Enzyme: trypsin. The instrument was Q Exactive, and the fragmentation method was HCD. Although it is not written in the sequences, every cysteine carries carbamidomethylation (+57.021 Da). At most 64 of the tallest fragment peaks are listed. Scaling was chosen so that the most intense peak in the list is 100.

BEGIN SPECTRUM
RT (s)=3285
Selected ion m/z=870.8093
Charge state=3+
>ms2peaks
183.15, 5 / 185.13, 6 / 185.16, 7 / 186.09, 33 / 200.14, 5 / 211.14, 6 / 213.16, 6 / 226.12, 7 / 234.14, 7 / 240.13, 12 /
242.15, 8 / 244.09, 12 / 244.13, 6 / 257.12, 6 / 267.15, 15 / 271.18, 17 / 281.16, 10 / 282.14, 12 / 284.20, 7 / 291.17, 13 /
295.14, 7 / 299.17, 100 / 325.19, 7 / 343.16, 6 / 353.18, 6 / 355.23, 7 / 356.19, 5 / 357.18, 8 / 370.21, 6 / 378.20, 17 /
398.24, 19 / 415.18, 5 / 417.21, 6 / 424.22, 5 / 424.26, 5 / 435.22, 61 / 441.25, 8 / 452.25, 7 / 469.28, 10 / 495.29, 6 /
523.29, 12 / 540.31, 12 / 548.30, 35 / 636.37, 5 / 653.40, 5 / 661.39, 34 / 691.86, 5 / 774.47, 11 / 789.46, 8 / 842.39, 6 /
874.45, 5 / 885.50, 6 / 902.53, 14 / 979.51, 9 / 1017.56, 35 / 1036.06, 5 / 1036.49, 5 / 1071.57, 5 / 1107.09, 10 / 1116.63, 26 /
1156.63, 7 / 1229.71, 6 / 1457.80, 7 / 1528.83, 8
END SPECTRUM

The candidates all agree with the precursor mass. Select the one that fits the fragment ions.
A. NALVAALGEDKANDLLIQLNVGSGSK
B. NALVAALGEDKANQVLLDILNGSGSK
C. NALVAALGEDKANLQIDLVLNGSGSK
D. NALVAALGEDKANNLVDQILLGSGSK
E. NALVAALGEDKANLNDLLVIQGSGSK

Option: D; peptide: NALVAALGEDKANNLVDQILLGSGSK. Counting the matched b and y ions gives 18 for A, 18 for B, 17 for C, 24 for D and 19 for E.

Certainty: 0.99
Marked peaks: 234.14 y2 +SK | 291.17 y3 +G | 378.20 y4 +S | 435.22 y5 +G | 548.30 y6 +L | 661.39 y7 +L | 774.47 y8 +I | 902.53 y9 +Q | 1017.56 y10 +D | 1116.63 y11 +V | 1229.71 y12 +L | 1457.80 y14 +NN | 1528.83 y15 +A | 979.51 y19++ | 1036.06 y20++ +L | 1071.57 y21++ +A | 1107.09 y22++ +A | 1156.63 y23++ +V | 186.09 b2 +NA | 299.17 b3 +L | 398.24 b4 +V | 469.28 b5 +A | 540.31 b6 +A | 653.40 b7 +L | 417.21 y5-H2O | 885.50 y9-NH3 | 281.16 b3-H2O | 282.14 b3-NH3 | 452.25 b5-NH3 | 523.29 b6-NH3 | 636.37 b7-NH3 | 271.18 a3 | 185.13 internal-AL | 185.16 internal-LV-CO | 200.14 internal-KA | 213.16 internal-LV | 242.15 internal-QI | 244.09 internal-DQ | 244.13 internal-DK | 284.20 internal-ALV | 343.16 internal-VDQ | 355.23 internal-QIL | 357.18 internal-DQI | 415.18 internal-LGED | 441.25 internal-NNLV